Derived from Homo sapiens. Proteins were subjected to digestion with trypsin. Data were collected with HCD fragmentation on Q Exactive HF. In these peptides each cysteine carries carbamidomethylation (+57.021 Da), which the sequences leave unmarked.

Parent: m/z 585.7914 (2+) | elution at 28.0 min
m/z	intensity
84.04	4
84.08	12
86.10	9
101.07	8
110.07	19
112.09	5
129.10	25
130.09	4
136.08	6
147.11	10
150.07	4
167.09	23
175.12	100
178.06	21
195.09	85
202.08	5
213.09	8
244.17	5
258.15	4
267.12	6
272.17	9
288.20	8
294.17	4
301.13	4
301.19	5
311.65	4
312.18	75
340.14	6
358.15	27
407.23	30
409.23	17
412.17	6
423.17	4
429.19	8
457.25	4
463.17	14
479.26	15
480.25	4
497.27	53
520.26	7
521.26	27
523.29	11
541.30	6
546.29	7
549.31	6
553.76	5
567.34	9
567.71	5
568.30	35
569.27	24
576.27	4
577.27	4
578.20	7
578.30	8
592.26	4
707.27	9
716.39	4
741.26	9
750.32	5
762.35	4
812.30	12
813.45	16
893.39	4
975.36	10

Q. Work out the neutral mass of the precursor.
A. The neutral mass is 1169.568 Da, from (m/z − 1.00728) × 2.

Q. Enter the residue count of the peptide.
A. It has 11 residues.

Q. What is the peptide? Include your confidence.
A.
1) GGQDPGLHPHR: confident

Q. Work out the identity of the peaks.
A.
84.04: immonium Q-NH3
86.10: immonium L/I
101.07: immonium Q
110.07: immonium H
112.09: immonium R-NH3
175.12: y1
294.17: y2-H2O
312.18: y2
407.23: y7 2+
409.23: y3
520.26: y9-NH3 2+
546.29: y4
716.39: y6
762.35: b8
813.45: y7

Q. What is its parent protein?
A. Isoform 4 of Retrotransposon-derived protein PEG10 (PEG10, Q86TG7-4), residues 17 to 27.